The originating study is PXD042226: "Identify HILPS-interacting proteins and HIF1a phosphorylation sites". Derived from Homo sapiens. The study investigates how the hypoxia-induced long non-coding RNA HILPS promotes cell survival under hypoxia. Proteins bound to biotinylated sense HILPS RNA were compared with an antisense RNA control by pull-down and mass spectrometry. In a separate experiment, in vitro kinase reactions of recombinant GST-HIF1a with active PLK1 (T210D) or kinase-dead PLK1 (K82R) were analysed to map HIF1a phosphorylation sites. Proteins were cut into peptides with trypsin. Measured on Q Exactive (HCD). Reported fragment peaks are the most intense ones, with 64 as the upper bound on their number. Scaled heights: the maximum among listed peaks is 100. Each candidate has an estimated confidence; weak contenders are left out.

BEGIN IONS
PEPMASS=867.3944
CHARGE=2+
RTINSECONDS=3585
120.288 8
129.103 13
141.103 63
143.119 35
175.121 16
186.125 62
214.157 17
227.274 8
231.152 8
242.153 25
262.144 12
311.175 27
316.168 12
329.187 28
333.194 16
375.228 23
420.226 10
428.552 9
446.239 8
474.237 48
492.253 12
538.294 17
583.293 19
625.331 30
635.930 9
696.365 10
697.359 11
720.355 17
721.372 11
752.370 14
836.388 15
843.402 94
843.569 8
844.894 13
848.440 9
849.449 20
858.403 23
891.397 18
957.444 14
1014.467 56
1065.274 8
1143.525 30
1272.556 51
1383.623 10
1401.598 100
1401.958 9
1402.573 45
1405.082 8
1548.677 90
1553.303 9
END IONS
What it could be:
1) [+57.0215]-KFEEEGNPYYSSAR	55%
2) K[+57.0215]FEEEGNPYYSSAR	30%
From protein: Methylcrotonoyl-CoA carboxylase beta chain, mitochondrial (MCCC2, Q9HCC0); Protein positions: 512-525; Protein's organism: Homo sapiens; Neutral mass: 1732.774 Da
What each peak is under the best match: 1401.598 (b11+), 843.402 (y7+), 1548.677 (y13+), 186.125 (b1+), 1014.467 (y9+), 1272.556 (y11+), 1143.525 (y10+), 858.403 (precursor-H2O++), 583.293 (y5+), 891.397 (b7+), 175.121 (y1+), 333.194 (b2+), 957.444 (y8+), 316.168 (b2-NH3+), 420.226 (y4+)